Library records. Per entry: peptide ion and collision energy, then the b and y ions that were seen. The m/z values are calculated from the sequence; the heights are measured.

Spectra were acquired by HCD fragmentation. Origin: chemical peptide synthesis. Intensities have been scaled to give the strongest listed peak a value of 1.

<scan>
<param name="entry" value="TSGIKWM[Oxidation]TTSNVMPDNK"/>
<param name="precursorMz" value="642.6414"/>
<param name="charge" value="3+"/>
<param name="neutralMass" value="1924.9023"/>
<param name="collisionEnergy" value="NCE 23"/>
<masses>189.087 246.108 261.156 302.642 359.193 409.197 410.705 452.713 461.229 473.235 503.237 511.752 604.276 612.290 661.824 673.367 703.344 727.344 784.366 817.387 820.402 840.908 869.419 904.419 912.935 1005.467 1022.498 1223.573</masses>
<heights>0.420 0.030 0.190 0.030 0.100 0.040 0.040 0.040 0.050 1.000 0.220 0.040 0.940 0.220 0.870 0.030 0.270 0.160 0.170 0.310 0.130 0.050 0.750 0.610 0.280 0.120 0.100 0.110</heights>
<ann>"b2" "b3" "y2" "y5++" "b4" "y7++" "b7++" "y8++" "b8++" "y4" "y9++" "b9++" "y5" "b11++" "b12++" "b6" "y6" "b13++" "y13++" "y7" "b7" "y14++" "y15++" "y8" "y16++" "y9" "b9" "b11"</ann>
</scan>

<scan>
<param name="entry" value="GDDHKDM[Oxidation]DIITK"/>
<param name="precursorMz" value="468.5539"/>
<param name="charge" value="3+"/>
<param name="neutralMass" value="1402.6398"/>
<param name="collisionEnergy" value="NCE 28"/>
<masses>147.113 173.056 248.160 288.083 295.181 334.635 361.245 408.153 425.142 465.667 474.329 490.260 522.209 558.790 578.751 589.356 616.303 629.274 673.816 815.299 851.418 930.326 1043.410</masses>
<heights>0.746 0.317 0.683 0.063 0.032 0.143 0.397 0.095 0.111 0.777 0.254 0.111 1.000 0.555 0.460 0.206 0.619 0.222 0.032 0.032 0.032 0.159 0.238</heights>
<ann>"y1" "b2" "y2" "b3" "y5++" "b6++" "y3" "b7++" "b4" "b8++" "y4" "y8++" "b9++" "y9++" "b10++" "y5" "y10++" "b11++" "y11++" "b7" "y7" "b8" "b9"</ann>
</scan>

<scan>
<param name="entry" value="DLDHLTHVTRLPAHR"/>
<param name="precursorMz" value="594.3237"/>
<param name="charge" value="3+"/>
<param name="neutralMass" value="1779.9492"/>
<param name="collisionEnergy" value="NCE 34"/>
<masses>175.119 229.118 344.145 425.754 475.288 480.268 481.204 543.818 593.352 594.341 650.883 695.336 719.413 735.397 776.926 803.926 832.395 833.468</masses>
<heights>0.220 0.040 0.010 0.040 0.030 0.180 0.080 0.080 0.030 1.000 0.410 0.020 0.200 0.020 0.170 0.010 0.010 0.030</heights>
<ann>"y1" "b2" "b3" "y7++" "y8++" "y4" "b4" "y9++" "y5" "y10++" "y11++" "b6" "y12++" "b13++" "y13++" "b14++" "b7" "y14++"</ann>
</scan>

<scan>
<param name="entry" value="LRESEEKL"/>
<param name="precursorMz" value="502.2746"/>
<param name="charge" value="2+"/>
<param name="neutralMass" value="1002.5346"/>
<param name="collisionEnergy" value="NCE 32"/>
<masses>132.102 260.197 270.192 389.239 399.235 445.733 486.267 615.310 744.352 872.447 890.458</masses>
<heights>0.080 0.120 0.040 0.040 0.030 0.390 0.080 0.430 1.000 0.180 0.060</heights>
<ann>"y1" "y2" "b2" "y3" "b3" "y7++" "b4" "b5" "b6" "b7" "y7"</ann>
</scan>

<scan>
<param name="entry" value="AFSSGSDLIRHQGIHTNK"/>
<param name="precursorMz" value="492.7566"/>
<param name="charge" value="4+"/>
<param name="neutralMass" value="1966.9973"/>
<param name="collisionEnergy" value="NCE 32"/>
<masses>147.113 219.113 261.156 362.203 439.590 477.932 499.262 506.943 525.950 545.797 554.961 583.971 602.339 658.881 669.368 716.394 759.910 788.421 797.426 831.937 875.453 934.485</masses>
<heights>0.210 0.270 0.100 0.160 0.040 0.040 0.160 0.080 0.190 0.110 0.290 0.210 0.230 0.270 0.100 0.360 0.280 1.000 0.040 0.310 0.070 0.060</heights>
<ann>"y1" "b2" "y2" "y3" "y11+++" "y12+++" "y4" "y13+++" "y14+++" "y9++" "y15+++" "y16+++" "y10++" "y11++" "y6" "y12++" "y13++" "y14++" "y7" "y15++" "y16++" "y8"</ann>
</scan>

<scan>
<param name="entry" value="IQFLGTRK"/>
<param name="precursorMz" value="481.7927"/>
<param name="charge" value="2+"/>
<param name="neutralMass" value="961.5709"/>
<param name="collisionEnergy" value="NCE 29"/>
<masses>147.113 242.150 361.221 389.218 404.262 425.251 461.283 574.367 721.436 849.494</masses>
<heights>0.010 0.430 0.050 0.110 0.010 0.130 0.230 0.240 1.000 0.120</heights>
<ann>"y1" "b2" "y6++" "b3" "y3" "y7++" "y4" "y5" "y6" "y7"</ann>
</scan>

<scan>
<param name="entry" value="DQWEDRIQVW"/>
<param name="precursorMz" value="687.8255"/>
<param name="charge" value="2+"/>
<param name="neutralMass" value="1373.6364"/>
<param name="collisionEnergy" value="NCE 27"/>
<masses>205.097 244.093 304.166 415.675 430.172 432.224 472.217 536.246 559.215 566.283 585.781 701.409 816.436 830.343 943.427 945.479 1071.485 1131.558 1170.554</masses>
<heights>0.980 0.930 0.670 0.040 0.120 0.060 0.070 0.380 0.050 0.080 0.200 0.080 0.280 0.190 0.320 0.500 1.000 0.860 0.740</heights>
<ann>"y1" "b2" "y2" "b6++" "b3" "y3" "b7++" "b8++" "b4" "y8++" "b9++" "y5" "y6" "b6" "b7" "y7" "b8" "y8" "b9"</ann>
</scan>

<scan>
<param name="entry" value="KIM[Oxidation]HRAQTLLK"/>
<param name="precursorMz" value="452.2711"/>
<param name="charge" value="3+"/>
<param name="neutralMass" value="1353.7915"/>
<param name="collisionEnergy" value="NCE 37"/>
<masses>147.113 187.144 242.186 260.197 373.281 441.242 474.329 483.796 491.766 548.308 557.313 604.850 613.856 673.424 829.525 881.477 966.584 982.525 1095.609</masses>
<heights>1.000 0.056 0.130 0.370 0.056 0.278 0.037 0.074 0.370 0.185 0.111 0.037 0.093 0.037 0.037 0.019 0.037 0.019 0.019</heights>
<ann>"y1" "y3++" "b2" "y2" "y3" "b7++" "y4" "y8++" "b8++" "b9++" "y9++" "b10++" "y10++" "y6" "y7" "b7" "y8" "b8" "b9"</ann>
</scan>

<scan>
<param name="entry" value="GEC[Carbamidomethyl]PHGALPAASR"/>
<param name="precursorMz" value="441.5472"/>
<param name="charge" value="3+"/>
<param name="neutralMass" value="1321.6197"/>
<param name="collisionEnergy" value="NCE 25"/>
<masses>175.119 187.071 251.143 262.151 307.685 333.188 347.102 355.140 404.225 411.682 440.243 460.208 488.770 501.278 568.785 581.214 614.362 709.272 742.421 822.356 879.480</masses>
<heights>0.020 0.200 1.000 0.030 0.030 0.180 0.050 0.040 0.330 0.090 0.620 0.040 0.150 0.910 0.450 0.010 0.030 0.180 0.110 0.370 0.030</heights>
<ann>"y1" "b2" "y5++" "y2" "y6++" "y3" "b3" "b7++" "y4" "b8++" "y9++" "b9++" "y10++" "y5" "y11++" "b5" "y6" "b7" "y8" "b8" "y9"</ann>
</scan>

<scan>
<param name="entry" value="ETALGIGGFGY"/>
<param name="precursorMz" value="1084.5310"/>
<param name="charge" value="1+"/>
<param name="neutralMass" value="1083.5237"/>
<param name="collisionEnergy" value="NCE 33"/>
<masses>182.081 231.098 239.103 302.135 386.171 415.219 472.240 500.214 585.324 613.298 670.320 699.367 783.404 846.436</masses>
<heights>0.121 0.106 0.348 0.500 0.379 0.106 1.000 0.333 0.106 0.318 0.394 0.151 0.258 0.136</heights>
<ann>"y1" "b2" "y2" "b3" "y3" "b4" "b5" "y5" "b6" "y6" "y7" "b8" "y8" "b9"</ann>
</scan>

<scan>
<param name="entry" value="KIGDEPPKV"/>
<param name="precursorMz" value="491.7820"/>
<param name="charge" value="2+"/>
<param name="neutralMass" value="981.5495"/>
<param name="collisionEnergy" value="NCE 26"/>
<masses>118.086 242.186 246.181 299.208 320.669 343.234 369.195 414.235 427.735 433.243 440.287 543.277 569.329 640.330 684.356 737.383 741.378 854.462 865.478</masses>
<heights>0.054 0.140 0.129 0.022 0.140 0.129 0.043 0.333 0.022 0.290 0.677 0.645 0.290 0.473 0.032 0.258 1.000 0.645 0.107</heights>
<ann>"y1" "b2" "y2" "b3" "b6++" "y3" "b7++" "b4" "y8++" "b8++" "y4" "b5" "y5" "b6" "y6" "b7" "y7" "y8" "b8"</ann>
</scan>

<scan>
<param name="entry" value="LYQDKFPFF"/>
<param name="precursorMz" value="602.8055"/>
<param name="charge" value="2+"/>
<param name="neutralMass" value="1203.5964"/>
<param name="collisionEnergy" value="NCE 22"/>
<masses>166.086 277.155 313.155 405.213 410.207 446.732 464.732 520.266 546.263 557.276 648.335 685.371 795.404 800.398 892.456 928.456 1039.525 1091.520</masses>
<heights>0.350 0.570 0.090 0.160 0.360 0.300 0.370 0.290 0.300 0.100 0.090 0.080 0.360 0.410 0.070 1.000 0.340 0.100</heights>
<ann>"y1" "b2" "y2" "b3" "y3" "b7++" "y7++" "b8++" "y8++" "y4" "b5" "y5" "b6" "y6" "b7" "y7" "b8" "y8"</ann>
</scan>